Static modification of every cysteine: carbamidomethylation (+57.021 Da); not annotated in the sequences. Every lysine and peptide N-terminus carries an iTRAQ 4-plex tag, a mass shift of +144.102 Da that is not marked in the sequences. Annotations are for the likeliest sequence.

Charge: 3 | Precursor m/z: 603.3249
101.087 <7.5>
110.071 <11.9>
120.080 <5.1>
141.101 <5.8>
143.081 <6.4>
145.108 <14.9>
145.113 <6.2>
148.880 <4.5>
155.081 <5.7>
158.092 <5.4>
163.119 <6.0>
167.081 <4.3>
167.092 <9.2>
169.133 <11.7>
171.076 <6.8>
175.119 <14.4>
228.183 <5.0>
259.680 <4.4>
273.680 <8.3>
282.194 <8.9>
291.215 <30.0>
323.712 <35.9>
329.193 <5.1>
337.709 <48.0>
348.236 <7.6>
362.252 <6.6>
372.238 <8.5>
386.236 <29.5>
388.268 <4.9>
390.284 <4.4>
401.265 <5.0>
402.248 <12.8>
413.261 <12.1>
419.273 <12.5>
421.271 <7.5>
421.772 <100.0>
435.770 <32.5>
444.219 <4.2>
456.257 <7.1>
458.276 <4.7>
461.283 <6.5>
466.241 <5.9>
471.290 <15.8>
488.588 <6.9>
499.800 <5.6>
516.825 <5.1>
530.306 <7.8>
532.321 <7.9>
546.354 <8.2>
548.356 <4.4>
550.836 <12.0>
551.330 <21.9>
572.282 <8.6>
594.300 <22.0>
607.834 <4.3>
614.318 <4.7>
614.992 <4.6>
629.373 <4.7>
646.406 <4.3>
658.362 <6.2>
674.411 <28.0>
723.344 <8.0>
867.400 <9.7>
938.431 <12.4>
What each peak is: 175.119 -> y1 +R | 466.241 -> y3 +QY | 594.300 -> y5 +GA | 723.344 -> y6 +E | 867.400 -> y8 +GS | 938.431 -> y9 +A | 546.354 -> b2 +EK | 273.680 -> b2²⁺ | 674.411 -> b3 +Q | 337.709 -> b3²⁺ | 386.236 -> b4²⁺ +P | 435.770 -> b5²⁺ +V | 471.290 -> b6²⁺ +A | 499.800 -> b7²⁺ +G | 607.834 -> b9²⁺ +SE | 158.092 -> y1-NH3 | 329.193 -> b3-NH3²⁺
Peptide: EKQPVAGSEGAQYR
How sure: 0.99
Lower-ranked matches: n/a
Mods: only the fixed ones; Chemical formula: C72[13C]6H126N22[15N]2O25; Theoretical neutral mass: 1806.9468 Da; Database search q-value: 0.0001; Organism: Homo sapiens; Measured neutral mass: 1806.953 Da; Order not fixed by the main ion series: E1-K2, G10-A11, Q12-Y13

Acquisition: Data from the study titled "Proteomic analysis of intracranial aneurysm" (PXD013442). The origin of the sample is Homo sapiens. Digest: trypsin. Tandem mass spectra were obtained on LTQ Orbitrap by means of HCD fragmentation.